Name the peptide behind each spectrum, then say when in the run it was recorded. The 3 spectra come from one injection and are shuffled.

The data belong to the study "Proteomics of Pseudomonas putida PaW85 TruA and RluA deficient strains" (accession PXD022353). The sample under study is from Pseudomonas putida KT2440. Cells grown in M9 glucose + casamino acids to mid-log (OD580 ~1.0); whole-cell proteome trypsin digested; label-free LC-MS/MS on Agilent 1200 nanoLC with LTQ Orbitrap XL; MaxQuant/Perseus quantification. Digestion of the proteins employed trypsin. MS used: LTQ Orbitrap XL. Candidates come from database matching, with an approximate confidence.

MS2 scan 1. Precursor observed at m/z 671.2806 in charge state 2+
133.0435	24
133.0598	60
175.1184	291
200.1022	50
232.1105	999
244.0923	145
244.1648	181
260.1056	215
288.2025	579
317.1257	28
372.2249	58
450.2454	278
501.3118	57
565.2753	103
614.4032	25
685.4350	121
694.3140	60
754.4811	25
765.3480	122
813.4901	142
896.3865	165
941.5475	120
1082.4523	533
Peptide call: C[Carbamidomethyl]VGEMAEN[Deamidated]QFR (good)
Fragment ions:
ion	m/z
y1	175.1184
y3	450.2454
y4	565.2753
y5	694.3140
y6	765.3480
y7	896.3865
y9	1082.4523
b2	260.1056
b3	317.1257
a1	133.0435
a2	232.1105
internal-N[Deamidated]Q	244.0923
RT (min): 84.3

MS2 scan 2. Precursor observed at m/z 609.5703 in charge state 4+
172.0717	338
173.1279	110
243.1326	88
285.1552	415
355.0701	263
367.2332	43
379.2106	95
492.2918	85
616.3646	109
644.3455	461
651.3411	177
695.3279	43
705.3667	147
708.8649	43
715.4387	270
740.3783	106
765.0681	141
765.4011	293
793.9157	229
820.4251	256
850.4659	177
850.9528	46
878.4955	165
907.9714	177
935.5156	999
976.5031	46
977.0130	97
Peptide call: AAIEVHDIGLEPVRN[Deamidated]AAGELGFR (good)
Fragment ions:
ion	m/z
y3	379.2106
y4	492.2918
y8	820.4251
y12++	644.3455
y13++	708.8649
y14++	765.4011
y15++	793.9157
y16++	850.4659
y18++	976.5031
y18+++	651.3411
y21+++	765.0681
b18++	907.9714
b21+++	705.3667
internal-IE	243.1326
y18++ iso1	977.0130
RT (min): 165.1

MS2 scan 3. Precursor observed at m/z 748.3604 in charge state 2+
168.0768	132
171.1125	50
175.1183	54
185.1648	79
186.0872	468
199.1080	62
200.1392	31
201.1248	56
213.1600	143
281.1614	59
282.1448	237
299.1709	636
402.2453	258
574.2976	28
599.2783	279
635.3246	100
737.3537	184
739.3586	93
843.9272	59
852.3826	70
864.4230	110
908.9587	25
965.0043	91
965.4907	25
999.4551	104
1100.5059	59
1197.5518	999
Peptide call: QGIPTFDYGN[Deamidated]NIR (firm)
Fragment ions:
ion	m/z
y1	175.1183
y3	402.2453
y5	574.2976
y6	737.3537
y7	852.3826
y8	999.4551
y9	1100.5059
y10	1197.5518
y10++	599.2783
b2	186.0872
b3	299.1709
b2-H2O	168.0768
b3-H2O	281.1614
b3-NH3	282.1448
p-H2O++	739.3586
internal-GI	171.1125
internal-PT	199.1080
RT (min): 145.8